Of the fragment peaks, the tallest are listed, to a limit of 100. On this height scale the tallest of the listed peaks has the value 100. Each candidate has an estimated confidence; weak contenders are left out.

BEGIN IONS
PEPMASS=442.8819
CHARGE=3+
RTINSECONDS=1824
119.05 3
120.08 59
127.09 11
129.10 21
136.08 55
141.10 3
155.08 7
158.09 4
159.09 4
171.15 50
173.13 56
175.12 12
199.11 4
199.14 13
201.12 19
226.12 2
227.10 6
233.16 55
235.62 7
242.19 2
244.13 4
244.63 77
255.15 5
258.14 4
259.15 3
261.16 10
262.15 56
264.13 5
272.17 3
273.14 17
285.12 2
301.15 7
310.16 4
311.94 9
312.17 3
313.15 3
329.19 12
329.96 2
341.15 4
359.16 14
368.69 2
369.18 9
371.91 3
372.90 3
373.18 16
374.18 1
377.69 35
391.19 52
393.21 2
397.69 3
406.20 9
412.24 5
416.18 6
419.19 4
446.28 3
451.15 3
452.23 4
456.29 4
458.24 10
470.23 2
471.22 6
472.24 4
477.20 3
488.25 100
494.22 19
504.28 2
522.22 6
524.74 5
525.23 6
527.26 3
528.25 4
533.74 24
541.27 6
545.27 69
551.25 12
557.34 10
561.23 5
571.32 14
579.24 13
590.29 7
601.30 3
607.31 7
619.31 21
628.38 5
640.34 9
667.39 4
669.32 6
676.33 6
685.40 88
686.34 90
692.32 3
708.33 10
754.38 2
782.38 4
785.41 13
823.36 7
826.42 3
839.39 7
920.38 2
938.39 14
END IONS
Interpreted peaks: 488.25 = y4, 244.63 = y4^2, 545.27 = y5, 120.08 = immonium F, 262.15 = y2, 136.08 = immonium Y, 233.16 = a2, 391.19 = y3, 533.74 = y9^2, 619.31 = b5, 273.14 = y5^2, 373.18 = y3-H2O, 359.16 = int. KDD, 938.39 = y8, 175.12 = y1, 127.09 = int. GP-CO, 261.16 = b2, 708.33 = y6, 590.29 = y10^2, 301.15 = b5-H2O^2, 823.36 = y7, 155.08 = int. GP, 839.39 = b7, 235.62 = y4-H2O^2, 525.23 = y9-NH3^2, 522.22 = int. KDDY, 471.22 = y4-NH3, 227.10 = int. PE, 264.13 = y5-H2O^2, 199.11 = int. PE-CO, 310.16 = b5^2, 472.24 = int. IKDD, 244.13 = b4-NH3^2, 528.25 = y5-NH3, 158.09 = y1-NH3, 782.38 = b6, 527.26 = y5-H2O, 601.30 = b5-H2O, 451.15 = int. DDYG, 754.38 = a6, 504.28 = b4, 242.19 = int. IK, 470.23 = y4-H2O, 920.38 = y8-H2O
Peptide: FIKDDYGPESR (confidence 0.99)
Chemical formula: C59H87N15O20 | Calculated monoisotopic mass: 1325.6252 Da | Mass error: -1.0 ppm | Share of listed intensity explained: 55% | Backbone bonds with an ion: 10 of 10 | Taxon: Homo sapiens | Measured neutral mass: 1325.624 Da

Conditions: The biological material was derived from Homo sapiens. Peptides were fragmented with HCD.